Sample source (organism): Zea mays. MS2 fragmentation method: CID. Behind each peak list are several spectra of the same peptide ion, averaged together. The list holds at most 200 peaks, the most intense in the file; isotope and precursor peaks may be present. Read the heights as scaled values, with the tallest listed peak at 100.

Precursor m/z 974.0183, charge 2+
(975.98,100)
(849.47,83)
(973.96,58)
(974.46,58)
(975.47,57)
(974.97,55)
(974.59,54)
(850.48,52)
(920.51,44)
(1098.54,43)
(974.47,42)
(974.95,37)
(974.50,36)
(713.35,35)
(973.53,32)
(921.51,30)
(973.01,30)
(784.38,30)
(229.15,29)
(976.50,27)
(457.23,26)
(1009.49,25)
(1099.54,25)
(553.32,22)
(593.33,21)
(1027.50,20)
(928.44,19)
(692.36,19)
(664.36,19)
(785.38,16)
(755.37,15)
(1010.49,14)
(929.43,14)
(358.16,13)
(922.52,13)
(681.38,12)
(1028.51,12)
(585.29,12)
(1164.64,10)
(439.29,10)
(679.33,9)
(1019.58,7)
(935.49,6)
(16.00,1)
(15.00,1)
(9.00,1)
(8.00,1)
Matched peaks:
m/z 229.15: y2 +PL
m/z 439.29: y4 +PL
m/z 553.32: y6 +GG
m/z 681.38: y7 +Q
m/z 849.47: y9 +PA
m/z 920.51: y10 +A
m/z 1019.58: y11 +V
m/z 358.16: b5
m/z 457.23: b6 +V
m/z 585.29: b8 +GA
m/z 713.35: b9 +Q
m/z 784.38: b10 +A
m/z 928.44: b12 +GS
m/z 1027.50: b13 +V
m/z 1098.54: b14 +A
m/z 664.36: y7-NH3
m/z 1009.49: b13-H2O
m/z 785.38: b10 13C
m/z 850.48: y9 13C
m/z 921.51: y10 13C
m/z 922.52: y10 13C2
m/z 929.43: b12 13C
m/z 1010.49: b13-H2O 13C
m/z 1028.51: b13 13C
m/z 1099.54: b14 13C
Likeliest peptide: SAGAAVGAQAGSVAPAQGGPLPL
Confidence in the match: 99%
Modifications: none | Elemental formula: C84H139N25O28 | Intensity explained: 48% | Residues whose order the peaks leave open: S1-A5, G7-A8, G11-S12, P15-A16, P20-L21, P22-L23